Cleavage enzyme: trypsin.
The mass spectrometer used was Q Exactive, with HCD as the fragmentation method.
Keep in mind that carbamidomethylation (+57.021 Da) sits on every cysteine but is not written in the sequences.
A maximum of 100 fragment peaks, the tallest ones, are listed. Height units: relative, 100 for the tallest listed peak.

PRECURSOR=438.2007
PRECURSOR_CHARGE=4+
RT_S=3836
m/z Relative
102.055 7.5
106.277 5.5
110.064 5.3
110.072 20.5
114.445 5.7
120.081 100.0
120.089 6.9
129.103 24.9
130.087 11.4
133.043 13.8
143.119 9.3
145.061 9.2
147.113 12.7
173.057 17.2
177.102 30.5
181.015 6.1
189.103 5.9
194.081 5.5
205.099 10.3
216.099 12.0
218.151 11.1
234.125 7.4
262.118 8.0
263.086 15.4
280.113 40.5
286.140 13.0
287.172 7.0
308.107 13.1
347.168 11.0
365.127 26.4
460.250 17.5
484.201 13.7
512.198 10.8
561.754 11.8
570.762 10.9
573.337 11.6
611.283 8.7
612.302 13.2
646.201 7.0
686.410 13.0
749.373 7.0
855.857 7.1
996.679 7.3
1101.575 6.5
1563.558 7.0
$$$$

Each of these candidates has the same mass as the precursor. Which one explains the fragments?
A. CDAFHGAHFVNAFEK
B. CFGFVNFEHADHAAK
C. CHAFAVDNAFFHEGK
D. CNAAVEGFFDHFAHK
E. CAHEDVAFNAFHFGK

Choice B (CFGFVNFEHADHAAK). Matched b and y ions per candidate: 1 for A, 6 for B, 1 for C, 1 for D and 1 for E.

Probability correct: 0.99
Fragment ions:
102.055,imm E
110.072,imm H
120.081,imm F
129.103,y1-H2O
130.087,y1-NH3
133.043,a1
147.113,y1
177.102,internal FG-CO
205.099,internal FG
218.151,y2
234.125,internal NF-CO
262.118,internal NF
280.113,a2
308.107,b2
365.127,b3
484.201,a4
512.198,b4
561.754,y10-NH3++
611.283,y11-NH3++
749.373,y7